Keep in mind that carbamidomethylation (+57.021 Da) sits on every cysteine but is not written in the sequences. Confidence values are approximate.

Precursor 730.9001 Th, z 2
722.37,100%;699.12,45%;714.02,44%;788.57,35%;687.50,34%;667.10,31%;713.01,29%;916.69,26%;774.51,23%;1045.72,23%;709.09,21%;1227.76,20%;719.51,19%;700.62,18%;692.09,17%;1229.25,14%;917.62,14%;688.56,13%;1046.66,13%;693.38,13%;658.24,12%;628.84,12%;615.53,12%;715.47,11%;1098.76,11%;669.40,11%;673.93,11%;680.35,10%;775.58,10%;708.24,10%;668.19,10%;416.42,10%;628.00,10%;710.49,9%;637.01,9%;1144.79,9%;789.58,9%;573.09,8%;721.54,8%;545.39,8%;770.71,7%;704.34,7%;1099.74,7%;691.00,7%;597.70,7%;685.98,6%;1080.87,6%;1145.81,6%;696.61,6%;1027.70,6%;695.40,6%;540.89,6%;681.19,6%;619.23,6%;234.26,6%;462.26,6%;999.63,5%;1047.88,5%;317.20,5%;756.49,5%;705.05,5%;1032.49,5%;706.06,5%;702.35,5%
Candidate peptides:
1. TSQVEKTPKVESK (99%)
Molecular formula: C62H109N17O23 | Precursor error: -1.8 ppm | Backbone bonds with an ion: 9 of 12 | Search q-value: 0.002 | From protein: Microtubule-associated protein 1B (Map1b, P14873) | Position in protein: 571-583 | Protein's organism: Mus musculus | Observed mass: 1459.786 Da | Stretches of unproven order: T1-S2, P8-K9, S12-K13
Ion assignments:
mz,ion
234.26,y2
317.20,b3
416.42,b4
462.26,y4
545.39,b5
573.09,y10²⁺
628.00,y11-H2O²⁺
637.01,y11²⁺
669.40,y6-H2O
687.50,y6
688.56,y6 isotope
722.37,precursor-H2O²⁺
756.49,b7-H2O
774.51,b7
775.58,b7 isotope
788.57,y7
789.58,y7 isotope
916.69,y8
917.62,y8 isotope
999.63,b9
1027.70,y9-H2O
1045.72,y9
1046.66,y9 isotope
1098.76,b10
1099.74,b10 isotope
1144.79,y10
1145.81,y10 isotope
1227.76,b11

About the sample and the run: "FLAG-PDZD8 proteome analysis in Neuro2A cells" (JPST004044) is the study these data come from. The sample was prepared from Mus musculus. The sample: strain: Neuro2A; material: cells; extract: FLAG immunoprecipitate. Peptides were produced with trypsin as the protease. These spectra were measured on LTQ Orbitrap. Fragment masses are of low resolution, good to about 0.5 m/z.